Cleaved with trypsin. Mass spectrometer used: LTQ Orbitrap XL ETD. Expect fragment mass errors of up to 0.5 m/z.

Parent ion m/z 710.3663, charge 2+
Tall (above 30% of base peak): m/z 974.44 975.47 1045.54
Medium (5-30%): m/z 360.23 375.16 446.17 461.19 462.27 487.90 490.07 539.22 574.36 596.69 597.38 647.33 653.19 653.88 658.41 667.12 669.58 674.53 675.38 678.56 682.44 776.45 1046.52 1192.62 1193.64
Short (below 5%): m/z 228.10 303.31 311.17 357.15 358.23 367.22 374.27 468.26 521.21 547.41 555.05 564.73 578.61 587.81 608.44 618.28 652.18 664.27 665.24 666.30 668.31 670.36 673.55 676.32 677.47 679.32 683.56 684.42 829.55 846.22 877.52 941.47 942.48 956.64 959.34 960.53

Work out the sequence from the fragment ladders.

The neutral mass calculated from the precursor m/z 710.3663 and charge 2+ is 1418.718 Da.

y series, reading in from the C-terminus, initial value water plus a proton (19.018):
y2 303.31: +284.29 = possibly F + H, or H + M(+15.99), or K/Q + R (order not shown)
y3 374.27: +70.96 = A
y4 461.19: +86.92 = S
y5 574.36: +113.17 = L/I
y6 675.38: +101.02 = T
y7 776.45: +101.07 = T
y8 877.52: +101.07 = T
y9 974.44: +96.92 = P
y10 1045.54: +71.10 = A
y11 1192.62: +147.08 = a mass that would fit F, or M(+15.99)
The whole peptide (MH+) lies 227.11 above the last y ion, matching possibly A + R, or K/Q + V, or L/I + N (order not shown)

From a start of one proton (1.007), the b ions read from the N-terminal end:
b2 228.10: +227.09 = possibly A + R, or K/Q + V, or L/I + N (order not shown)
b3 375.16: +147.06 = a mass that would fit F, or M(+15.99)
b4 446.17: +71.01 = A
b? 1046.52: +600.35 = a gap, left open
From the end of the b ladder to the whole peptide (MH+, less water): 355.19 = a gap, left open

Reading, N- to C-terminus: <gap 227.09><gap 147.06>APTTTLSA<gap 284.29> (unresolved stretches are given as masses). L is written for L/I.

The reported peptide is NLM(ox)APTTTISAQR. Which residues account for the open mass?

NL accounts for the 227.09 gap (calc. 227.127).
M(ox) accounts for the 147.06 gap (calc. 147.035).
QR accounts for the 284.29 gap (calc. 284.160).
Total: 1418.719 Da calculated, 1418.718 Da from the precursor.

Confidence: 99%
Ion assignments:
  303.31 y2
  374.27 y3
  461.19 y4
  574.36 y5
  675.38 y6
  776.45 y7
  877.52 y8
  974.44 y9
  487.90 y9 2+
  1045.54 y10
  1192.62 y11
  596.69 y11 2+
  228.10 b2
  375.16 b3
  446.17 b4
  1046.52 b10
  658.41 y6-NH3
  941.47 b9-H2O
  942.48 b9-NH3
  462.27 y4 13C
  676.32 y6 13C
  975.47 y9 13C
  1193.64 y11 13C